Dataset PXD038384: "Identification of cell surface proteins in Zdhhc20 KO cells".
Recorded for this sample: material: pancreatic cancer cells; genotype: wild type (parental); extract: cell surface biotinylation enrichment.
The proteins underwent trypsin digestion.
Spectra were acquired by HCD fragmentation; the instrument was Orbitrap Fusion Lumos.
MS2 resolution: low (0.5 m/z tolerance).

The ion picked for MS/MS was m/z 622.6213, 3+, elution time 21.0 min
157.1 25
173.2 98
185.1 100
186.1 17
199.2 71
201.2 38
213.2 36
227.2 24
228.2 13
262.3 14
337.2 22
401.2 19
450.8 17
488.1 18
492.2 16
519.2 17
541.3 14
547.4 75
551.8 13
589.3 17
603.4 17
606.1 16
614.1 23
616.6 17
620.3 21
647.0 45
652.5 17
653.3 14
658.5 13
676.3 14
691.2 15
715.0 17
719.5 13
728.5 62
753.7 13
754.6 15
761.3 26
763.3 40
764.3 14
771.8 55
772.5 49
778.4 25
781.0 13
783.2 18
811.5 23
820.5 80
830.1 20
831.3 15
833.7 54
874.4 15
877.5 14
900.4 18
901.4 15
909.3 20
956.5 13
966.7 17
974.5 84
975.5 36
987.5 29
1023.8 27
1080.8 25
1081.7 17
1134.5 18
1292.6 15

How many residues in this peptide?
The peptide has 17 residues.

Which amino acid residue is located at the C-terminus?
That is lysine (K).

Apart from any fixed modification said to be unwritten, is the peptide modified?
No, none.

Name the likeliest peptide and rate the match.
LLPSYSAFSHSSHDSCK
Assignment confidence: very strong, 99%

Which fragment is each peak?
337.2 y3 +SCK
589.3 y5 +HD
676.3 y6 +S
763.3 y7 +S
900.4 y8 +H
450.8 y8²⁺
987.5 y9 +S
1134.5 y10 +F
603.4 y11²⁺ +A
1292.6 y12 +S
647.0 y12²⁺
728.5 y13²⁺ +Y
771.8 y14²⁺ +S
820.5 y15²⁺ +P
547.4 y15³⁺
227.2 b2 +LL
966.7 b9
811.5 y15-H2O²⁺
199.2 a2
764.3 y7 13C